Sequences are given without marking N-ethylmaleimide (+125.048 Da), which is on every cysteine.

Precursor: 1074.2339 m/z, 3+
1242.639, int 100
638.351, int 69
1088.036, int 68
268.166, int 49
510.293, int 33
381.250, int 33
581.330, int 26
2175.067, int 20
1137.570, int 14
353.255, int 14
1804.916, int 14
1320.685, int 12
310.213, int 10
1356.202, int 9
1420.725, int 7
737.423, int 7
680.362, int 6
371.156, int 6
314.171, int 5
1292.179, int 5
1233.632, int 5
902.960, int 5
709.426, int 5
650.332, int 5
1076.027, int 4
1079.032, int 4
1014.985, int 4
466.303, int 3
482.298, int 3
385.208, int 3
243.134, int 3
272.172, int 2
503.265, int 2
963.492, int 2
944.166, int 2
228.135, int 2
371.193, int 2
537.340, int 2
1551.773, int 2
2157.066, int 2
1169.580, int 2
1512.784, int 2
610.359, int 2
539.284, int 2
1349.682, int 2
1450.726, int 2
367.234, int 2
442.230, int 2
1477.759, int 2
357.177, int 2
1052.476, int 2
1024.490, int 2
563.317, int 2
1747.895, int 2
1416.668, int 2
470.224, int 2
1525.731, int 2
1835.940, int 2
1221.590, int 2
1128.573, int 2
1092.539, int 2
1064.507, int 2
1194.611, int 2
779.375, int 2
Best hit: [+26.0157]-VAAIEAGVPIVPGTDGPVTTKEEALEFCKK - fairly confident
Modifications: an acetaldehyde adduct on the N-terminus | Calculated mass: 3219.6737 Da | Precursor mass error: +1.9 ppm | Backbone bonds with an ion: 20 of 29 | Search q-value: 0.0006 | Source protein: Pyruvate carboxylase (Pcb, Q0E9E2) | Protein positions: 159-188 | Neutral mass: 3219.680 Da | Residues the ladder does not order: V1-A2, P9-I10, P12-D15, P17-V18, A24-L25, C28-K30
Peaks accounted for:
  228.135 AGV internal
  243.134 IE internal
  268.166 b3
  310.213 VPI internal
  314.171 AIE internal
  353.255 a4
  357.177 EAGV internal
  367.234 GVPI internal
  371.156 PGTD internal
  371.193 IEAG internal
  381.250 b4
  385.208 AAIE internal
  482.298 a5
  503.265 y3
  510.293 b5
  563.317 b6-18
  581.330 b6
  610.359 a7
  638.351 b7
  650.332 y4
  709.426 a8
  737.423 b8
  779.375 y5
  902.960 y15^2
  963.492 y7
  1079.032 y19-18^2
  1088.036 y19^2
  1092.539 y8
  1128.573 y20-18^2
  1137.570 y20^2
  1221.590 y9
  1233.632 y22-18^2
  1242.639 y22^2
  1292.179 y23^2
  1320.685 y24^2
  1349.682 y10
  1356.202 y25^2
  1420.725 y26^2
  1450.726 y11
  1512.784 y28^2
  1551.773 y12
  1747.895 y14
  1804.916 y15
  2157.066 y19-18
  2175.067 y19

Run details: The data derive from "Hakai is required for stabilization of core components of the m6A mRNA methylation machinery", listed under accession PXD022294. Organism: Drosophila melanogaster. Conditions of this sample: strain: S2R+; material: cells; genotype: control knockdown (lacZ dsRNA). Protease: trypsin. Measured on Q Exactive Plus (HCD).